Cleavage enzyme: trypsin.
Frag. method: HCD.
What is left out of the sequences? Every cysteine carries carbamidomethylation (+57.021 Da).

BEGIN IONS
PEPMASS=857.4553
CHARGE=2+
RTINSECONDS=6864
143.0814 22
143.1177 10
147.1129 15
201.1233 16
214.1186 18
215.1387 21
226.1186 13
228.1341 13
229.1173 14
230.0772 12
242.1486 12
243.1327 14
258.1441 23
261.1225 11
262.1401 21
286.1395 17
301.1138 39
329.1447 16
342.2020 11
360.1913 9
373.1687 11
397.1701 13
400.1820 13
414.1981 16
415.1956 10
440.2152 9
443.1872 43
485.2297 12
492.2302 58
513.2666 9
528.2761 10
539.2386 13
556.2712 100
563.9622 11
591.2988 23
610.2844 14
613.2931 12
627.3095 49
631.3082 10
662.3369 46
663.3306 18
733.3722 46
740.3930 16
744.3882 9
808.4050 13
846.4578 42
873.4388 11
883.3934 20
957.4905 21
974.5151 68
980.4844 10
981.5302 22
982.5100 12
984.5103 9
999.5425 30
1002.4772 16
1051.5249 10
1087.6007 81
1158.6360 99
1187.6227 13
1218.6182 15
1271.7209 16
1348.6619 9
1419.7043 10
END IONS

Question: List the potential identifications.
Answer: (carb)-VADNLAIQLAAVTEDK (confidence 99%)

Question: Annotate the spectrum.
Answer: b1 at 143.0814; y1 at 147.1129; int. VT at 201.1233; b2 at 214.1186; int. NL at 228.1341; int. DN at 230.0772; int. IQ at 242.1486; y2 at 262.1401; int. ADN at 301.1138; b3 at 329.1447; y3-H2O at 373.1687; int. ADNL at 414.1981; a4 at 415.1956; b4 at 443.1872; y4 at 492.2302; a5 at 528.2761; b5 at 556.2712; y5 at 591.2988; b6-NH3 at 610.2844; b6 at 627.3095; y6 at 662.3369; y7 at 733.3722; b7 at 740.3930; y8 at 846.4578; y9-NH3 at 957.4905; y9 at 974.5151; b9 at 981.5302; y10 at 1087.6007; y11 at 1158.6360; y12 at 1271.7209

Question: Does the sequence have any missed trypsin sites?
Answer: Zero missed sites.

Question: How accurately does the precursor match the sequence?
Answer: Using the theoretical m/z of 857.4545, one obtains an error of +0.9 ppm.